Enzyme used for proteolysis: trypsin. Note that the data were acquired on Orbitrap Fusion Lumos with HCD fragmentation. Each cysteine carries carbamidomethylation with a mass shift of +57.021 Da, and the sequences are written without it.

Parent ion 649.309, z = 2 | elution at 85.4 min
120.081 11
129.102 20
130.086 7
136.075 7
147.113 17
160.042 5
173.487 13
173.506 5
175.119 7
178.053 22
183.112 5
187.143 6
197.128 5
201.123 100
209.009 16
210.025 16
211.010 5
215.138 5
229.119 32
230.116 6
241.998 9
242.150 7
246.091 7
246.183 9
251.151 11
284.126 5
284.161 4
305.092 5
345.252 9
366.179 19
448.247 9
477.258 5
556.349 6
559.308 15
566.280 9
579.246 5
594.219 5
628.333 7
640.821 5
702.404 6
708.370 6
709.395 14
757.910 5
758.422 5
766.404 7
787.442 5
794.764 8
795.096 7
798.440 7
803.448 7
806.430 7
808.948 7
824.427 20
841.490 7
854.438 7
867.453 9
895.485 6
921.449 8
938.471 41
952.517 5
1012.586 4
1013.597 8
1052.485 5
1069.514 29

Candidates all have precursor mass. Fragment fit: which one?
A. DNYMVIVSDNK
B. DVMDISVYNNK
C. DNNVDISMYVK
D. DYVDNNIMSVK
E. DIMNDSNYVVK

E
Matching b and y ions: 1 for A, 1 for B, 2 for C, 2 for D and 8 for E.

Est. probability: 0.99
Explained peaks: y1 at 147.113 | y2 at 246.183 | y3 at 345.252 | y6 at 709.395 | y7 at 824.427 | y8 at 938.471 | y9 at 1069.514 | b2 at 229.119 | y1-H2O at 129.102 | y1-NH3 at 130.086 | y8-NH3 at 921.449 | y9-NH3 at 1052.485 | a2 at 201.123 | int MN at 246.091 | Y immonium at 136.075